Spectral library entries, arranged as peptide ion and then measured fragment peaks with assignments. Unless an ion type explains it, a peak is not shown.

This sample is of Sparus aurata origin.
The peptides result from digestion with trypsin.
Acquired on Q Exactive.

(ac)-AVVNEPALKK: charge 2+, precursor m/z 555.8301
84.045	11	imm(E-18)
84.081	34	imm(K-17)
86.097	100	imm(L/I)
102.055	12	imm(E)
129.102	56	y1-18
130.086	19	y1-17
147.112	33	y1
185.127	6	a2
213.122	91	b2
275.206	16	y2
282.180	10	PAL internal
284.195	7	a3
312.190	15	b3
343.160	6	VNE internal
388.290	6	y3
410.274	13	PALK internal
449.769	14	y8^2
667.409	7	y6-18
685.424	11	y6
782.437	8	y7-17
799.462	54	y7
898.530	30	y8
Assignment confidence: near certain

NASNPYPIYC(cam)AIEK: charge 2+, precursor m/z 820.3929
129.102	16	y1-18
136.075	14	imm(Y)
147.112	10	y1
158.092	48	a2
169.060	7	b2-17
186.087	75	b2
255.108	34	b3-18
258.144	8	y2-18
273.118	13	b3
276.154	6	y2
369.150	19	b4-18
370.134	8	b4-17
374.206	6	YPI internal
375.165	6	NPY internal
387.160	7	b4
395.137	7	YC(cam)A internal
460.274	8	y4
497.254	14	y8^2
534.235	6	PIYC(cam) internal
605.273	15	PIYC(cam)A internal
620.304	16	y5
718.354	13	PIYC(cam)AI internal
783.367	23	y6
993.503	100	y8
1156.567	14	y9
1253.619	61	y10
1367.664	7	y11
Assignment confidence: near certain

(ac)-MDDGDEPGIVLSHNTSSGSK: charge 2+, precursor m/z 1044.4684
146.062	15	a1
147.112	14	y1
155.080	19	PG internal
174.058	36	b1
185.164	14	IV-28 internal
213.159	21	IV internal
231.060	22	DD internal
268.164	20	PGI internal
288.082	25	DDG internal
291.165	13	y3
367.233	26	PGIV internal
378.197	15	y4
403.108	62	DDGD internal
461.131	14	b4
465.229	13	y5
558.148	14	b5-18
566.278	14	y6
576.158	17	b5
680.318	23	y7
687.189	15	b6-18
692.362	81	y14^2
747.878	24	y15-18^2
817.378	21	y8
904.407	76	y9
1017.489	61	y10
1116.560	79	y11
1229.641	12	y12
1286.666	16	y13
1383.718	100	y14
Assignment confidence: very likely